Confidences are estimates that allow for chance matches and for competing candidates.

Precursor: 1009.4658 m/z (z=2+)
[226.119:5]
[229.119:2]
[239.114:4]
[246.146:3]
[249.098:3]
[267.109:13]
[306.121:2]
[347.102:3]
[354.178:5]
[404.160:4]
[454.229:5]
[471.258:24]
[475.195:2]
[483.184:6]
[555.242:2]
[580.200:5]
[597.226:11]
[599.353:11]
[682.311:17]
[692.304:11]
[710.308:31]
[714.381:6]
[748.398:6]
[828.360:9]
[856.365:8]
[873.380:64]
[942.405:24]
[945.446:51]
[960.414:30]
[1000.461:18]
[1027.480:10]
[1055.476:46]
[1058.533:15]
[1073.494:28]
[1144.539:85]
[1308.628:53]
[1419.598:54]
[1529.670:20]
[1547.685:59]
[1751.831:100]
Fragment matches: y2+ 246.146 | y4+ 471.258 | y5+ 599.353 | y6+ 714.381 | y8+ 945.446 | y9+ 1058.533 | y11+ 1308.628 | y15+ 1751.831 | b2+ 267.109 | b4+ 483.184 | b5+ 597.226 | b6+ 710.308 | b7+ 873.380 | b8+ 960.414 | b9+ 1073.494 | b10+ 1144.539 | b12+ 1419.598 | b13+ 1547.685 | y2-NH3+ 229.119 | y4-NH3+ 454.229 | b2-H2O+ 249.098 | b5-NH3+ 580.200 | b6-H2O+ 692.304 | b8-H2O+ 942.405 | b9-H2O+ 1055.476 | b13-H2O+ 1529.670 | a2+ 239.114 | p-H2O++ 1000.461 | int. PQ 226.119 | int. AC(cam)D 347.102 | int. PQQ 354.178 | int. C(cam)DK 404.160 | int. AC(cam)DK 475.195
Top hit: HESENLYSIAC(cam)DKPQQV
Est. probability: 0.99
Modifications: carbamidomethylation on C11 | Formula: C85H132N24O31S | Calculated monoisotopic mass: 2016.9211 Da | Share of listed intensity explained: 94% | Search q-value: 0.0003 | Protein's organism: Homo sapiens | Observed mass: 2016.917 Da | Specificity: one end was not made by the enzyme

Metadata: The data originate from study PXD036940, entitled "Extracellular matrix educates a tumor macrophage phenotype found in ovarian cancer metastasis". The origin of the sample is Homo sapiens. The study asks whether the tumor extracellular matrix directly educates tumor-associated macrophage phenotypes in ovarian cancer omental metastasis. Patient metastatic tissues were decellularized, and their ECM composition was profiled by ECM-focused proteomics; these profiles were grouped into ECM composition groups and related to disease score and immune cell counts. Monocytes were then cultured on the decellularized tissues. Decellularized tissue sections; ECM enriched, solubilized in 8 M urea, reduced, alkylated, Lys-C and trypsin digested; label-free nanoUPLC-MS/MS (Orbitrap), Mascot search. Sample details: clinical group: ovarian cancer metastasis; extract: ECM enrichment, urea solubilization, trypsin digest. Proteins were proteolysed with trypsin. Data acquired on Q Exactive.